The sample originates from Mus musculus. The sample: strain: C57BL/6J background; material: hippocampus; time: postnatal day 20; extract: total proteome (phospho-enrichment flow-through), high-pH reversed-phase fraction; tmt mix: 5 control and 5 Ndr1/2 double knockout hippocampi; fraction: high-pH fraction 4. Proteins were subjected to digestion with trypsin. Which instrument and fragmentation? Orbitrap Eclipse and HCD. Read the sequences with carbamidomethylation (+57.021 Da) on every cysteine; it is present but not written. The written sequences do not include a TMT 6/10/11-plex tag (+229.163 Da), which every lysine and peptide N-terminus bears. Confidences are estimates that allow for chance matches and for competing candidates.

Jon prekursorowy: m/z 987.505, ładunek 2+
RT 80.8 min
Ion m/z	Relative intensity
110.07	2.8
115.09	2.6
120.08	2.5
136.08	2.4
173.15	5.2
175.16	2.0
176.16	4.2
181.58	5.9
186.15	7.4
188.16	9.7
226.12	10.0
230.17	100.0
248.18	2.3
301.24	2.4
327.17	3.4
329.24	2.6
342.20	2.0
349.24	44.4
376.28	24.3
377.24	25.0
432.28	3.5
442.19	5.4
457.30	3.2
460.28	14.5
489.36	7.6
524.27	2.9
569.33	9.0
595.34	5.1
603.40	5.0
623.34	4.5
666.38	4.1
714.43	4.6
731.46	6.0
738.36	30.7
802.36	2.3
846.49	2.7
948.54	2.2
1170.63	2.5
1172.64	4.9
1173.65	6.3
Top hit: FM[Oxidation]YDPQTDQNIK
ID confidence: confident
Could also be: none
Modified residues: oxidation on M2
Chemical formula: C82[13C]8H138N18[15N]2O27S
Share of listed intensity explained: 77%
Backbone bonds with an ion: 8 of 11
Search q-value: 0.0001
Precursor neutral mass: 1972.995 Da
Peak labels:
immonium F	120.08
immonium Y	136.08
cleaved tag	230.17
int(PQT)	327.17
a1	349.24
y1	376.28
b1	377.24
int(DPQT)	442.19
b2-CH4SO	460.28
y2	489.36
b2	524.27
y3	603.40
b3-CH4SO	623.34
y4-NH3	714.43
y4	731.46
b4-CH4SO	738.36
b4	802.36
y5	846.49
y8	1172.64
y8 M+1	1173.65